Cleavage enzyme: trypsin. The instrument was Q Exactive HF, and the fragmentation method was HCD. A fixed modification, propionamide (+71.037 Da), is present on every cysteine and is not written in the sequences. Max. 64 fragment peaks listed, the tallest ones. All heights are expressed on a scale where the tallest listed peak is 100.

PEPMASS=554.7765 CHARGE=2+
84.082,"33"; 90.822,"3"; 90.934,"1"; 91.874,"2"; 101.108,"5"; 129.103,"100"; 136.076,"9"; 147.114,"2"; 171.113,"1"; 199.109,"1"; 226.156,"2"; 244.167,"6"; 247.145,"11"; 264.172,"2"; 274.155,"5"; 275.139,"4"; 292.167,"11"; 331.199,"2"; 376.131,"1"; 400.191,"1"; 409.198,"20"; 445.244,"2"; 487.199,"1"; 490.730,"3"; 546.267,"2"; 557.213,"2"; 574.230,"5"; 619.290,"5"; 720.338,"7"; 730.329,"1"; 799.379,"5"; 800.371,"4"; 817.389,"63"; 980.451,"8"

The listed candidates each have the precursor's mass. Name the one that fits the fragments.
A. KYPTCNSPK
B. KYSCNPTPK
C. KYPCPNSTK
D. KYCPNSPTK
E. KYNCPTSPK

Option A.

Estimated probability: 99%
Matched peaks:
| m/z | ion |
|---|---|
| 84.082 | imm(K-NH3) |
| 101.108 | a1 |
| 129.103 | y1-H2O |
| 136.076 | imm(Y) |
| 147.114 | y1 |
| 171.113 | int. PT-CO |
| 199.109 | int. PT |
| 226.156 | y2-H2O |
| 244.167 | y2 |
| 264.172 | a2 |
| 274.155 | b2-H2O |
| 275.139 | b2-NH3 |
| 292.167 | b2 |
| 331.199 | y3 |
| 376.131 | int. CNS |
| 400.191 | y7-H2O^2 |
| 409.198 | y7^2 |
| 445.244 | y4 |
| 487.199 | int. PTCN |
| 490.730 | y8^2 |
| 546.267 | prec-NH3^2 |
| 574.230 | int. PTCNS |
| 619.290 | y5 |
| 720.338 | y6 |
| 799.379 | y7-H2O |
| 800.371 | y7-NH3 |
| 817.389 | y7 |
| 980.451 | y8 |